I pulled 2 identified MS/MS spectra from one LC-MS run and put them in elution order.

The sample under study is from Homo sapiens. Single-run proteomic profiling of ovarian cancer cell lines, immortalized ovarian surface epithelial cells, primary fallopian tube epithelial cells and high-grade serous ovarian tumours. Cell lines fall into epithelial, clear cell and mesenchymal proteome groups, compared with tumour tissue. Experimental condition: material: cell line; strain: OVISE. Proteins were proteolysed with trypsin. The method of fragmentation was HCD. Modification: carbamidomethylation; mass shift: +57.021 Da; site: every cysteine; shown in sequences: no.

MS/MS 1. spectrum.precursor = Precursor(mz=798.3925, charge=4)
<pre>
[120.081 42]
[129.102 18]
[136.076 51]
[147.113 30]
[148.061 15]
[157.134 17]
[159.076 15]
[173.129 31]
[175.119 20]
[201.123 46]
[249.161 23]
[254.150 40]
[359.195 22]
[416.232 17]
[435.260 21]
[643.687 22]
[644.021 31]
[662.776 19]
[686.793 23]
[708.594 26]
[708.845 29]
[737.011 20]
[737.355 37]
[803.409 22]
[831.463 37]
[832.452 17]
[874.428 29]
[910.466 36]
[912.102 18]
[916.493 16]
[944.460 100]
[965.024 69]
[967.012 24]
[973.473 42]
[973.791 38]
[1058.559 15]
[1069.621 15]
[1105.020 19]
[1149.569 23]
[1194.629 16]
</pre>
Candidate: ASLSPDASDFEHITAETPSRPLSSTSNPFK via the M+1 peak [0.90]
Assigned peaks: 147.113 is y1, 910.466 is y17++, 967.012 is y18++, 912.102 is y25+++, 944.460 is y26+++, 973.473 is y27+++, 159.076 is b2, 359.195 is b4, 737.355 is b21+++, 129.102 is y1-H2O, 254.150 is b3-H2O, 120.081 is imm. F

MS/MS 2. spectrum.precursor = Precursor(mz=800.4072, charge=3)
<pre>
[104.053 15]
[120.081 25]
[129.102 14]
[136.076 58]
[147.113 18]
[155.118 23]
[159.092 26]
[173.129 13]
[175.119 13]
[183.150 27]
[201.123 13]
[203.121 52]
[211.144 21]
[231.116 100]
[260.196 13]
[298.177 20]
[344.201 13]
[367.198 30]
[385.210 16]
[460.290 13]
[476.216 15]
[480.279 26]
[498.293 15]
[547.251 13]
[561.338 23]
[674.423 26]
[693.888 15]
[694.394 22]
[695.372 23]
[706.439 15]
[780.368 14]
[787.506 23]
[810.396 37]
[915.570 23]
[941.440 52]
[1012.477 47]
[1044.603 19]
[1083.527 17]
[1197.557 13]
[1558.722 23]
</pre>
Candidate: VMIPLSSIPTYNAAMDSNSFLK [0.99]
Assigned peaks: 147.113 is y1, 260.196 is y2, 695.372 is y6, 810.396 is y7, 941.440 is y8, 1012.477 is y9, 1197.557 is y11, 1558.722 is y14, 231.116 is b2, 344.201 is b3, 129.102 is y1-H2O, 203.121 is a2, 173.129 is int(LS-CO), 183.150 is int(IP-CO), 201.123 is int(LS), 211.144 is int(IP), 298.177 is int(PLS), 385.210 is int(PLSS), 476.216 is int(PTYN), 498.293 is int(PLSSI), 547.251 is int(PTYNA), 104.053 is imm. M, 120.081 is imm. F, 136.076 is imm. Y